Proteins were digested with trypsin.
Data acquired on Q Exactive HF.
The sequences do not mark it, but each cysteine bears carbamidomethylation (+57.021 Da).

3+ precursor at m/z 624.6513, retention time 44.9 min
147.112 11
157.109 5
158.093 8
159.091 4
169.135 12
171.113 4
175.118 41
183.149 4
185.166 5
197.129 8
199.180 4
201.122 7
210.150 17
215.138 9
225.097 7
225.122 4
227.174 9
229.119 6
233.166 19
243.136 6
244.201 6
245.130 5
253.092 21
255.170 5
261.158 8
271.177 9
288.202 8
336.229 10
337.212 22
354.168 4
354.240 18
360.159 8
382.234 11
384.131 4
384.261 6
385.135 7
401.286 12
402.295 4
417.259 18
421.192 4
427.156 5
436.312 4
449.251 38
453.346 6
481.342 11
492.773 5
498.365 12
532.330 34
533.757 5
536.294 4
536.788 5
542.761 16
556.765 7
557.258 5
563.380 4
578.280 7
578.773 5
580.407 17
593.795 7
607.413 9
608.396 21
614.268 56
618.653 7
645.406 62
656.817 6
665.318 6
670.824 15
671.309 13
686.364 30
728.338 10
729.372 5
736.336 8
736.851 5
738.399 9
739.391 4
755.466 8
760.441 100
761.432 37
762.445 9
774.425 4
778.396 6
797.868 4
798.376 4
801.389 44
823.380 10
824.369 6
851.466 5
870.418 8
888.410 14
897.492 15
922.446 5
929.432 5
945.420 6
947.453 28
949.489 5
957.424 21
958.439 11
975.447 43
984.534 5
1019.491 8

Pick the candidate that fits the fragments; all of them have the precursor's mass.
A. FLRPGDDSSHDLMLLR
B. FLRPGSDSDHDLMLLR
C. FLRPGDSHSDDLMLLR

Answer: A
b and y ions matched: 23 for A, 16 for B and 15 for C.

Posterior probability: 99%
Annotated peaks: 760.44 is y6, 645.41 is y5, 614.27 is b11^2, 801.39 is b7, 975.45 is b9, 175.12 is y1, 449.25 is y7^2, 532.33 is y4, 686.36 is b6, 947.45 is a9, 957.42 is b9-18, 253.09 is internal-HD, 233.17 is a2, 417.26 is b3, 670.82 is b12^2, 897.49 is y7, 888.41 is b8, 671.31 is y12-17^2, 401.29 is y3, 958.44 is b9-17, 728.34 is y13^2, 227.17 is internal-LL, 271.18 is y2-17, 360.16 is internal-DLM, 736.34 is b13^2, 288.20 is y2, 261.16 is b2, 158.09 is y1-17, 870.42 is b8-18, 593.80 is y10^2, 385.14 is internal-PGDD, 201.12 is internal-DL-28, 556.77 is b10^2, 618.65 is p-18^3, 225.10 is internal-SH, 229.12 is internal-DL, 384.26 is y3-17, 245.13 is internal-LM, 157.11 is y1-18, 984.53 is y8, 492.77 is y8^2, 427.16 is internal-DSSH, 536.29 is y9^2, 199.18 is internal-LL-28